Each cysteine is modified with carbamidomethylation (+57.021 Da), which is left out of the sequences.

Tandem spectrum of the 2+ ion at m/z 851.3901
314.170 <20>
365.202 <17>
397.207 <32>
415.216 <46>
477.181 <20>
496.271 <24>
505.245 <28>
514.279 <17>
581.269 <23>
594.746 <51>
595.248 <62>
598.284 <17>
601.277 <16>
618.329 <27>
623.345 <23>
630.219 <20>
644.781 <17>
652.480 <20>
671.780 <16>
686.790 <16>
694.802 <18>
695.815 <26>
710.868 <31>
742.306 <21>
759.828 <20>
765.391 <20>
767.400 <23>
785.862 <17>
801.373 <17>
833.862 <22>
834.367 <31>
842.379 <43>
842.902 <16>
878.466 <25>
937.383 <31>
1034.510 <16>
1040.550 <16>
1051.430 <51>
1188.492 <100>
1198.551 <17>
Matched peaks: [(937.383, "y(7)"), (1051.430, "y(8) +N"), (1188.492, "y(9) +H"), (594.746, "y(9)²⁺"), (694.802, "y(11)²⁺ +TV"), (314.170, "b(3) +AIE"), (415.216, "b(4) +T"), (514.279, "b(5) +V"), (765.391, "b(7) +HN"), (878.466, "b(8) +L"), (1198.551, "b(10) +CC"), (397.207, "b(4)-H2O"), (496.271, "b(5)-H2O"), (842.379, "prec-H2O²⁺"), (595.248, "y(9)²⁺ M+1")]
First choice: AIETVHNLCCNENK
Probability correct: 99%
PTMs: only the fixed ones | Molecular formula: C68H112N22O25S2 | Bond coverage: 7 of 13 | Protein match: Negative elongation factor D (Nelfcd, Q922L6) | Residues: 390-403 | Measured neutral mass: 1700.766 Da | Residues the ladder does not order: A1-E3, N11-K14

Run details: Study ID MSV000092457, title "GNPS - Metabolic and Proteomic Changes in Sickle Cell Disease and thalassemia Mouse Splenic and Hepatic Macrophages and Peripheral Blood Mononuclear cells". organism=Mus musculus. Protease used: trypsin. MS/MS acquired on timsTOF Pro 2.